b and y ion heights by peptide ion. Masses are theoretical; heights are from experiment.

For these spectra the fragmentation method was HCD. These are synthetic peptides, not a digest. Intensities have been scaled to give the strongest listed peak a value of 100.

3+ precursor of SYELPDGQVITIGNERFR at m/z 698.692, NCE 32
[
- 801.423 | 100 <y14²⁺>,
- 251.103 | 35 <b2>,
- 695.383 | 34 <y12²⁺>,
- 380.145 | 31 <b3>,
- 922.487 | 17 <y16²⁺>,
- 857.965 | 16 <y15²⁺>,
- 752.897 | 6 <y13²⁺>,
- 175.119 | 2 <y1>,
- 478.288 | 2 <y3>,
- 493.229 | 2 <b4>,
- 553.309 | 2 <y9²⁺>,
- 602.844 | 2 <y10²⁺>,
- 778.395 | 1 <y6>,
- 992.527 | 1 <y8>
]

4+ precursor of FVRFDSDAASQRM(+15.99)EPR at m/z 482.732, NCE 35
[
- 272.172 | 100 <y2>,
- 495.743 | 31 <y8²⁺>,
- 531.261 | 27 <y9²⁺>,
- 460.224 | 25 <y7²⁺>,
- 867.400 | 19 <b7>,
- 175.119 | 17 <y1>,
- 665.341 | 17 <b5>,
- 594.285 | 15 <y15³⁺>,
- 561.262 | 12 <y14³⁺>,
- 588.775 | 10 <y10²⁺>,
- 403.245 | 7 <b3>,
- 632.291 | 6 <y11²⁺>,
- 752.373 | 6 <b6>,
- 247.144 | 5 <b2>,
- 333.174 | 5 <b5²⁺>,
- 434.203 | 4 <b7²⁺>,
- 416.708 | 3 <y6²⁺>,
- 841.389 | 3 <y14²⁺>,
- 938.437 | 3 <b8>,
- 202.126 | 2 <b3²⁺>,
- 376.690 | 2 <b6²⁺>,
- 401.214 | 2 <y3>,
- 550.314 | 2 <b4>,
- 763.339 | 2 <y13²⁺>,
- 352.679 | 1 <y5²⁺>,
- 469.722 | 1 <b8²⁺>
]

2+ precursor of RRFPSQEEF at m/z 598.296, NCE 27
[
- 515.757 | 100 <b8²⁺>,
- 451.236 | 63 <b7²⁺>,
- 736.315 | 24 <y6>,
- 166.086 | 22 <y1>,
- 883.383 | 20 <y7>,
- 313.210 | 13 <b2>,
- 386.714 | 8 <b6²⁺>,
- 460.278 | 7 <b3>,
- 295.129 | 6 <y2>,
- 424.171 | 6 <y3>
]

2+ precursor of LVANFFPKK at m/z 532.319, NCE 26
[
- 851.477 | 100 <y7>,
- 213.160 | 32 <b2>,
- 372.261 | 16 <y3>,
- 780.440 | 15 <y6>,
- 426.242 | 13 <y7²⁺>,
- 475.777 | 10 <y8²⁺>,
- 950.546 | 10 <y8>,
- 666.397 | 8 <y5>,
- 519.329 | 7 <y4>,
- 147.113 | 4 <y1>,
- 284.197 | 4 <b3>,
- 398.240 | 2 <b4>,
- 545.308 | 2 <b5>,
- 692.377 | 2 <b6>,
- 275.208 | 1 <y2>
]

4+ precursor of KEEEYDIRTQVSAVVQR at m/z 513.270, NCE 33
[
- 402.246 | 100 <y3>,
- 646.810 | 74 <b10²⁺>,
- 501.314 | 60 <y4>,
- 175.119 | 56 <y1>,
- 572.352 | 53 <y5>,
- 303.178 | 39 <y2>,
- 659.383 | 35 <y6>,
- 696.344 | 25 <b11²⁺>,
- 775.378 | 20 <b13²⁺>,
- 739.860 | 13 <b12²⁺>,
- 794.320 | 13 <b6>,
- 516.230 | 12 <b4>,
- 201.627 | 8 <y3²⁺>,
- 251.161 | 8 <y4²⁺>,
- 258.145 | 6 <b2>,
- 582.780 | 6 <b9²⁺>,
- 686.389 | 6 <y12²⁺>,
- 493.576 | 5 <b12³⁺>,
- 628.875 | 5 <y11²⁺>,
- 824.912 | 4 <b14²⁺>,
- 679.293 | 3 <b5>,
- 397.664 | 2 <b6²⁺>,
- 340.150 | 1 <b5²⁺>
]

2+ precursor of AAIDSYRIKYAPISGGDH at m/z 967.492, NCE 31
[
- 156.077 | 100 <y1>,
- 472.179 | 83 <y5>,
- 682.315 | 77 <y7>,
- 890.473 | 69 <b8>,
- 385.147 | 44 <y4>,
- 1252.668 | 44 <b11>,
- 889.957 | 42 <b17²⁺>,
- 782.399 | 38 <y14²⁺>,
- 753.353 | 35 <y8>,
- 1181.631 | 23 <b10>,
- 271.104 | 21 <y2>,
- 1018.568 | 19 <b9>,
- 328.125 | 17 <y3>,
- 1462.805 | 17 <b13>,
- 777.389 | 15 <b7>,
- 916.416 | 12 <y9>,
- 1778.907 | 8 <b17>,
- 585.263 | 6 <y6>,
- 896.455 | 6 <y16²⁺>,
- 1044.511 | 6 <y10>,
- 143.081 | 4 <b2>,
- 371.193 | 4 <b4>,
- 1678.818 | 4 <y15>
]

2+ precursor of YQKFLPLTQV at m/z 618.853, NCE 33
[
- 680.377 | 100 <b5>,
- 557.329 | 82 <y5>,
- 292.129 | 73 <b2>,
- 567.293 | 59 <b4>,
- 347.193 | 41 <y3>,
- 246.145 | 38 <y2>,
- 890.513 | 31 <b7>,
- 945.577 | 28 <y8>,
- 991.561 | 20 <b8>,
- 420.224 | 17 <b3>,
- 777.429 | 17 <b6>,
- 118.086 | 11 <y1>,
- 496.284 | 11 <b8²⁺>,
- 389.218 | 10 <b6²⁺>,
- 670.413 | 7 <y6>,
- 445.760 | 6 <b7²⁺>,
- 460.277 | 4 <y4>,
- 1119.620 | 4 <b9>
]

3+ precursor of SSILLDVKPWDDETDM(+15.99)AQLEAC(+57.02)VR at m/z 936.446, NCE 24
[
- 747.382 | 100 <y6>,
- 634.298 | 95 <y5>,
- 875.440 | 95 <y7>,
- 946.477 | 71 <y8>,
- 288.155 | 67 <b3>,
- 505.255 | 67 <y4>,
- 401.239 | 57 <b4>,
- 1147.507 | 57 <y19²⁺>,
- 1204.049 | 52 <y20²⁺>,
- 434.218 | 43 <y3>,
- 1040.459 | 38 <y17²⁺>,
- 1089.993 | 38 <y18²⁺>,
- 1260.591 | 38 <y21²⁺>,
- 175.119 | 29 <y1>,
- 728.419 | 29 <b7>,
- 931.430 | 29 <b16²⁺>,
- 976.412 | 29 <y16²⁺>,
- 1208.540 | 29 <y10>,
- 1498.742 | 29 <b13>,
- 514.324 | 24 <b5>,
- 655.297 | 24 <y11²⁺>,
- 1087.520 | 24 <b19²⁺>,
- 1093.513 | 24 <y9>,
- 966.948 | 19 <b17²⁺>,
- 1030.978 | 19 <b18²⁺>,
- 274.187 | 10 <y2>,
- 604.774 | 10 <y10²⁺>,
- 629.350 | 10 <b6>,
- 857.912 | 10 <b15²⁺>,
- 1369.700 | 10 <b12>
]

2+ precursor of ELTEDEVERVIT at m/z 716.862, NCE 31
[
- 716.430 | 100 <y6>,
- 960.500 | 61 <y8>,
- 1190.590 | 61 <y10>,
- 243.134 | 48 <b2>,
- 1200.574 | 42 <b10>,
- 1089.542 | 35 <y9>,
- 617.362 | 33 <y5>,
- 845.473 | 31 <y7>,
- 551.257 | 30 <b9²⁺>,
- 120.066 | 24 <y1>,
- 233.150 | 24 <y2>,
- 1101.506 | 22 <b9>,
- 488.319 | 19 <y4>
]

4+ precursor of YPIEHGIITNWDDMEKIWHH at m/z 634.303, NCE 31
[
- 156.077 | 100 <y1>,
- 791.048 | 47 <y19³⁺>,
- 806.354 | 40 <y12²⁺>,
- 810.414 | 25 <b7>,
- 755.830 | 24 <y11²⁺>,
- 698.809 | 21 <y10²⁺>,
- 479.215 | 18 <y3>,
- 697.330 | 18 <b6>,
- 862.896 | 18 <y13²⁺>,
- 349.169 | 13 <b6²⁺>,
- 592.299 | 13 <y4>,
- 605.769 | 12 <y9²⁺>,
- 758.697 | 12 <y18³⁺>,
- 293.136 | 11 <y2>,
- 490.742 | 10 <y7²⁺>,
- 261.123 | 9 <b2>,
- 405.711 | 9 <b7²⁺>,
- 548.256 | 9 <y8²⁺>,
- 720.394 | 9 <y5>,
- 677.988 | 8 <y16³⁺>,
- 320.658 | 7 <b5²⁺>,
- 849.437 | 6 <y6>,
- 923.499 | 6 <b8>,
- 947.949 | 6 <y15²⁺>,
- 1095.504 | 6 <y8>,
- 1210.531 | 6 <y9>,
- 462.253 | 5 <b8²⁺>,
- 640.309 | 5 <b5>,
- 721.002 | 5 <y17³⁺>,
- 360.701 | 4 <y5²⁺>,
- 777.865 | 4 <b13²⁺>,
- 980.477 | 4 <y7>,
- 1016.478 | 4 <y16²⁺>,
- 919.438 | 3 <y14²⁺>,
- 374.207 | 2 <b3>,
- 503.250 | 2 <b4>,
- 512.777 | 2 <b9²⁺>,
- 569.798 | 2 <b10²⁺>,
- 575.600 | 2 <y13³⁺>,
- 613.294 | 2 <y14³⁺>,
- 1081.000 | 2 <y17²⁺>,
- 1121.536 | 2 <b18²⁺>,
- 1138.589 | 2 <b10>,
- 1396.610 | 2 <y10>,
- 537.905 | 1 <y12³⁺>
]

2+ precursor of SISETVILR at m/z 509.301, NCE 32
[
- 817.478 | 100 <y7>,
- 601.403 | 22 <y5>,
- 201.123 | 16 <b2>,
- 175.119 | 11 <y1>,
- 730.446 | 11 <y6>,
- 401.287 | 8 <y3>,
- 500.355 | 7 <y4>,
- 288.203 | 5 <y2>,
- 288.155 | 3 <b3>,
- 417.198 | 3 <b4>
]

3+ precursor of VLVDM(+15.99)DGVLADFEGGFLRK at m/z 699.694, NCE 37
[
- 213.160 | 100 <b2>,
- 677.409 | 80 <y6>,
- 1139.584 | 54 <y10>,
- 1252.668 | 49 <y11>,
- 953.520 | 46 <y8>,
- 1068.547 | 41 <y9>,
- 806.452 | 35 <y7>,
- 620.388 | 12 <y5>,
- 746.339 | 11 <b7>,
- 303.214 | 10 <y2>,
- 416.298 | 10 <y3>,
- 626.838 | 10 <y11²⁺>,
- 845.407 | 9 <b8>,
- 339.208 | 7 <y6²⁺>,
- 477.264 | 7 <y8²⁺>,
- 570.296 | 7 <y10²⁺>,
- 1408.758 | 7 <y13>,
- 563.366 | 6 <y4>,
- 704.883 | 6 <y13²⁺>,
- 534.777 | 5 <y9²⁺>,
- 1351.737 | 5 <y12>,
- 1523.785 | 5 <y14>,
- 147.113 | 3 <y1>,
- 312.228 | 3 <b3>,
- 427.255 | 3 <b4>,
- 762.396 | 3 <y14²⁺>,
- 893.427 | 3 <y16²⁺>,
- 282.187 | 2 <y4²⁺>,
- 310.698 | 2 <y5²⁺>,
- 403.730 | 2 <y7²⁺>,
- 574.291 | 2 <b5>,
- 676.372 | 2 <y12²⁺>,
- 689.317 | 2 <b6>,
- 835.914 | 2 <y15²⁺>,
- 958.491 | 2 <b9>
]

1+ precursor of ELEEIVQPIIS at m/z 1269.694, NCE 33
[
- 501.219 | 100 <b4>,
- 372.177 | 78 <b3>,
- 614.303 | 45 <b5>,
- 243.134 | 44 <b2>,
- 429.271 | 28 <y4>,
- 219.134 | 14 <y2>,
- 713.372 | 11 <b6>
]